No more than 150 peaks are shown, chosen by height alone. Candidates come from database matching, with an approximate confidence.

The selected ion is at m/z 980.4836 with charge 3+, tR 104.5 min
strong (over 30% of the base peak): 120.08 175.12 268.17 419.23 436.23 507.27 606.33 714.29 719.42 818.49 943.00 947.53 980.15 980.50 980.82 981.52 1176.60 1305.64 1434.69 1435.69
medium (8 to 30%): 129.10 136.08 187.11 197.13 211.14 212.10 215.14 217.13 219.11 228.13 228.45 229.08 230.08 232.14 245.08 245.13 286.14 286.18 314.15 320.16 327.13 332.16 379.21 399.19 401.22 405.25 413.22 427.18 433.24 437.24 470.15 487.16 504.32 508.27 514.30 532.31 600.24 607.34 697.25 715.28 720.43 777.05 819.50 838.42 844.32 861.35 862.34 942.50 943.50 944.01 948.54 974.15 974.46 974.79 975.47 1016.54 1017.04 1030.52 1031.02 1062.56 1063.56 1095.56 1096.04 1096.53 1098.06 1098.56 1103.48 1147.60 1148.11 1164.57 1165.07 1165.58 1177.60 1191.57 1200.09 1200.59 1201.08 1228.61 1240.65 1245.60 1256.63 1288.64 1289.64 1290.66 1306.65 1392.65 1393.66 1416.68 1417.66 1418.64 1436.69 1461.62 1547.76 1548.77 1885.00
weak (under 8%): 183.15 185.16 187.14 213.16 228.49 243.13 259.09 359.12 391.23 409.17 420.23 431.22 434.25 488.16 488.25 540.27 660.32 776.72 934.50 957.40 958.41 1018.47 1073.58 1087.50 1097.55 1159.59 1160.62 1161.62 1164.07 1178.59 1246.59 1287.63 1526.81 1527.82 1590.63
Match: ITAFVPNDGCLNFIEENDEVLVAGFGR, high
Mods: none
Formula: C131H199N33O42S
Calculated monoisotopic mass: 2938.4171 Da
Backbone bonds with an ion: 20 of 26
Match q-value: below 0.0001
Source protein: Small ribosomal subunit protein uS12 (RPS23, P62266)
Species: Homo sapiens
Order not fixed by the main ion series: I1-T2, P6-C10, L11-N12
Fragment assignments:
120.08 → imm F
175.12 → y1
185.16 → internal VL-CO
187.14 → a2
197.13 → b2-H2O
212.10 → internal PN
213.16 → internal VL
215.14 → b2
219.11 → internal AF
228.13 → internal LN
230.08 → internal ND
232.14 → y2
243.13 → internal IE
245.08 → internal DE
259.09 → internal EE
268.17 → b3-H2O
286.18 → b3
320.16 → internal TAF
327.13 → internal PND
359.12 → internal END
379.21 → y3
405.25 → a4
419.23 → internal TAFV
420.23 → internal TAFV M+1
433.24 → b4
434.25 → b4 M+1
436.23 → y4
437.24 → y4 M+1
487.16 → internal PNDGC
488.16 → internal EEND
504.32 → a5
507.27 → y5
508.27 → y5 M+1
514.30 → b5-H2O
532.31 → b5
600.24 → internal PNDGCL
606.33 → y6
607.34 → y6 M+1
719.42 → y7
720.43 → y7 M+1
818.49 → y8
819.50 → y8 M+1
947.53 → y9
948.54 → y9 M+1
1018.47 → b10
1062.56 → y10
1063.56 → y10 M+1
1159.59 → y11-NH3
1176.60 → y11
1177.60 → y11 M+1
1245.60 → b12
1287.63 → y12-H2O
1305.64 → y12
1306.65 → y12 M+1
1392.65 → b13
1393.66 → b13 M+1
1416.68 → y13-H2O
1417.66 → y13-NH3
1434.69 → y13
1435.69 → y13 M+1
1436.69 → y13 M+2
1547.76 → y14
1548.77 → y14 M+1

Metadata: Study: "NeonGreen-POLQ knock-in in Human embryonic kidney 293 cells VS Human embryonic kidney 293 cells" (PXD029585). organism=Homo sapiens. Experimental condition: strain: HEK-293T; material: nuclear extract; extract: mNeonGreen-Trap immunoprecipitation. Digest: trypsin. Fragment spectra were generated by HCD and measured on Orbitrap Exploris 480.